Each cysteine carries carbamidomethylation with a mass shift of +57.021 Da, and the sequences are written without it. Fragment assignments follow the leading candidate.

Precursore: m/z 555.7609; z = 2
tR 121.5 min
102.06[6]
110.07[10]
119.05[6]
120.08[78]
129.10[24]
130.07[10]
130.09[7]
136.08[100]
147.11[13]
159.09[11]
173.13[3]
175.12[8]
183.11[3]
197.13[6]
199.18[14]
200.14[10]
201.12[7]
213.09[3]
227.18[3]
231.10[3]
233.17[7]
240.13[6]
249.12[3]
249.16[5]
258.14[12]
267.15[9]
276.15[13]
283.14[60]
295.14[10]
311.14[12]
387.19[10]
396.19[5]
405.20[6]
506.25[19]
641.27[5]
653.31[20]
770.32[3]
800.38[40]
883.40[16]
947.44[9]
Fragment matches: 102.06 [E immonium]; 120.08 [F immonium]; 129.10 [y1-18]; 130.09 [y1-17]; 136.08 [Y immonium]; 147.11 [y1]; 213.09 [internal TE-18]; 231.10 [internal TE]; 249.12 [internal FT]; 258.14 [y2-18]; 267.15 [internal FF-28]; 276.15 [y2]; 283.14 [a2]; 295.14 [internal FF]; 311.14 [b2]; 387.19 [y3-18]; 396.19 [internal FFT]; 405.20 [y3]; 506.25 [y4]; 653.31 [y5]; 800.38 [y6]; 947.44 [y7]
Likeliest peptide: YFFFTEEK
Confidence: secure
PTMs: none | Molecular formula: C56H71N9O15 | Calculated mass: 1109.5070 Da | Precursor mass error: +0.3 ppm | Intensity explained: 78% | Bonds covered: 7 of 7 | Neutral mass: 1109.507 Da | Order taken from the database: none

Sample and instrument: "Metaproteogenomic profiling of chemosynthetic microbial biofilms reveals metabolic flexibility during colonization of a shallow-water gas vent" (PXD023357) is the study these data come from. Sample details: organism: microbial mat metagenome (Epsilon- and Gammaproteobacteria); material: filamentous microbial biofilm; setting: shallow-water marine gas vent, about 3 m depth; extract: total protein, Laemmli buffer and urea, in-gel trypsin digest; method: label-free nanoLC-MS/MS, C18, Q Exactive HF, data-dependent acquisition. Proteins were cut into peptides with trypsin.